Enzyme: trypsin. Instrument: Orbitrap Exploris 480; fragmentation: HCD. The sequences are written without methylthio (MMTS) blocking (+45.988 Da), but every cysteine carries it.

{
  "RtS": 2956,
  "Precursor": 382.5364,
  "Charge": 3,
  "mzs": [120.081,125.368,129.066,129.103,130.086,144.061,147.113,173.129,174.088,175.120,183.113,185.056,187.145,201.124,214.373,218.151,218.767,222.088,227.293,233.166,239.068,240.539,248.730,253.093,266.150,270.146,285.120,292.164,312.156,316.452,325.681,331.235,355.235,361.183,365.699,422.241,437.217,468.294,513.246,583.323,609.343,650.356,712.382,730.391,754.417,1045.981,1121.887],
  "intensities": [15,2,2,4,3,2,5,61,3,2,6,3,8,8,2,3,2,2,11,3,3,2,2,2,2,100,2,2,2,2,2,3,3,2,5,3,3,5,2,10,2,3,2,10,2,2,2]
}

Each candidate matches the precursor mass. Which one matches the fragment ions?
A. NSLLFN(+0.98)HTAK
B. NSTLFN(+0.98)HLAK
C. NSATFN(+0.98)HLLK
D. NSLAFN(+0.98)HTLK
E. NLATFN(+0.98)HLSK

Option B. Count the b and y ions that match: 2 for A, 9 for B, 2 for C, 1 for D and 1 for E.

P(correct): 0.99
Annotated peaks: F immonium (120.081), y6 (730.391), y5 (583.323), y2-NH3 (201.124), y6^2+ (365.699), y4 (468.294), y1 (147.113), y1-H2O (129.103), y1-NH3 (130.086), y2 (218.151), a2 (174.088), y3 (331.235), b2-NH3 (185.056), y7^2+ (422.241), internal N(+0.98)HLA (437.217), internal LFN(+0.98)H (513.246), b3-H2O (285.120), y5^2+ (292.164)